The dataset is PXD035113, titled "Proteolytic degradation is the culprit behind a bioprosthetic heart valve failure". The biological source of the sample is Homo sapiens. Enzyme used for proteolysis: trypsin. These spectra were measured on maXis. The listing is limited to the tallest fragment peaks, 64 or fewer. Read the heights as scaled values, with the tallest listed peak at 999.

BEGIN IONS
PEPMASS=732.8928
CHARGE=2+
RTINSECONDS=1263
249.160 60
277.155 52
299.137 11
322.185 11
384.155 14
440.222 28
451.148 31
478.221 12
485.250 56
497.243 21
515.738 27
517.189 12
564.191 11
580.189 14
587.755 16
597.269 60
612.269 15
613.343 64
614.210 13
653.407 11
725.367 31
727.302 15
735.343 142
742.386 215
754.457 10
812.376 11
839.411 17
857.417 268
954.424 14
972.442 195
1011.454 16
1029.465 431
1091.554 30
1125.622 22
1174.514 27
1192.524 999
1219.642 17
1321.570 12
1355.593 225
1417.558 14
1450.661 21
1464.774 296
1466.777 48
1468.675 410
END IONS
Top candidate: (pyro)-QVEEELTHLQKK - highly likely, 90%
Modified residues: cyclisation to pyroglutamate on the N-terminus | Precursor error: +6.2 ppm | Intensity explained: 9% | Backbone bonds with an ion: 3 of 11 | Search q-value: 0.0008 | Species: Homo sapiens | Order not shown by the fragments: Q1-E3, E4-L6, H8-K12
Ions assigned:
y5+: 653.41
y6+: 754.46
y9+: 1125.62
b7+: 812.38
precursor+: 1464.77